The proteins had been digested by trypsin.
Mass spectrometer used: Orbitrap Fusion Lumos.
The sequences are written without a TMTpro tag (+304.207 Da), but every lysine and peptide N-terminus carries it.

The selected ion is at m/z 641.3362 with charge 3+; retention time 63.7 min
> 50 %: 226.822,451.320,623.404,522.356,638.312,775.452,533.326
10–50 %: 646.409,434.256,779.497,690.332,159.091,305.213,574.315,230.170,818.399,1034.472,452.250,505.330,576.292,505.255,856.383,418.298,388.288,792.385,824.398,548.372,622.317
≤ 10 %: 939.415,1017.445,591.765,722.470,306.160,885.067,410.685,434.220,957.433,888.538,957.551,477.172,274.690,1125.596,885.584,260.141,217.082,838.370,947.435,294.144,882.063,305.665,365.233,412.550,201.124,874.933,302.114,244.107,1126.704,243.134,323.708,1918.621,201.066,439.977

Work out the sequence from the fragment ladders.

The precursor's neutral mass is 1920.987 Da, given m/z 641.3362 and charge 3+.

Take water plus a proton (19.018) as the start and read the y series from the C-terminus:
y2 306.160: +287.142 = perhaps M + R, or T + W (order unknown)
y3 434.220: +128.060 = Q
y4 505.255: +71.035 = A
y5 576.292: +71.037 = A
y6 690.332: +114.040 = N
y7 818.399: +128.067 = Q
y8 947.435: +129.036 = E
y9 1034.472: +87.037 = S
What remains between the final y ion and the whole peptide (MH+)? 887.52 = a gap of unknown composition

b series read N-terminus first; origin at a proton (1.007):
b1 434.256: +433.249 = E with the terminal +304.21
b2 533.326: +99.070 = V
b3 646.409: +113.083 = L/I
b4 775.452: +129.043 = E
b5 888.538: +113.086 = L/I

Reading, N- to C-terminus: EVLELSEQNAAQ[gap 287.142] (unresolved stretches are given as masses). Mass does not tell L from I, so L stands for either.

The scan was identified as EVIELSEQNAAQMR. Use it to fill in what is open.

MR weighs 287.142, for the gap of 287.142.
The peptide's calculated mass is 1920.990 Da.

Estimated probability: 99%
Peaks accounted for: y2+ (306.160); y3+ (434.220); y4+ (505.255); y5+ (576.292); y6+ (690.332); y7+ (818.399); y8+ (947.435); y9+ (1034.472); b1+ (434.256); b2+ (533.326); b3+ (646.409); b4+ (775.452); b5+ (888.538); y9-NH3+ (1017.445); b6-H2O+ (957.551); a2+ (505.330); whole tag (305.213)